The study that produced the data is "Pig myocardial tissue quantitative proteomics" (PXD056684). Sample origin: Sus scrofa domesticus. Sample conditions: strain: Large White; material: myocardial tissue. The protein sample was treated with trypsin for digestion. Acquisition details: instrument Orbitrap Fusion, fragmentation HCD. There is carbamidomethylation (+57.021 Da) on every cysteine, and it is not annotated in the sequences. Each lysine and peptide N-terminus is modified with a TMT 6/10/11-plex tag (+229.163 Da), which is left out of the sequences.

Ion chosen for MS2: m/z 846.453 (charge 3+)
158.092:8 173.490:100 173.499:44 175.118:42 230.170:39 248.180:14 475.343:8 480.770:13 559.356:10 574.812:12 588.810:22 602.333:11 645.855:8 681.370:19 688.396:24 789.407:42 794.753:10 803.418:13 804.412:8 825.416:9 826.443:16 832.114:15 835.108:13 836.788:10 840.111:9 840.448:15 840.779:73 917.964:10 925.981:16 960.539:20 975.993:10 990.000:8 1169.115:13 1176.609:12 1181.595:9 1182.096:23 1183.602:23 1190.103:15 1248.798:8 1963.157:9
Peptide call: EEKDSEITSTRDELLSAR - 90%
Molecular formula: C100[13C]8H183N27[15N]2O40
Calculated monoisotopic mass: 2536.3386 Da
Share of listed intensity explained: 47%
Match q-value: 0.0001
Order taken from the database: E1-D4, S5-E6, I7-R11, L14-A17
Explained peaks:
175.118: y1
559.356: y5
688.396: y6
803.418: y7
681.370: y12²⁺
789.407: y14²⁺
960.539: b4
480.770: b4²⁺
1176.609: b6
588.810: b6²⁺
990.000: b13²⁺
158.092: y1-NH3
840.448: p-H2O³⁺
840.779: p-NH3³⁺
602.333: internal-EKD
230.170: cleaved tag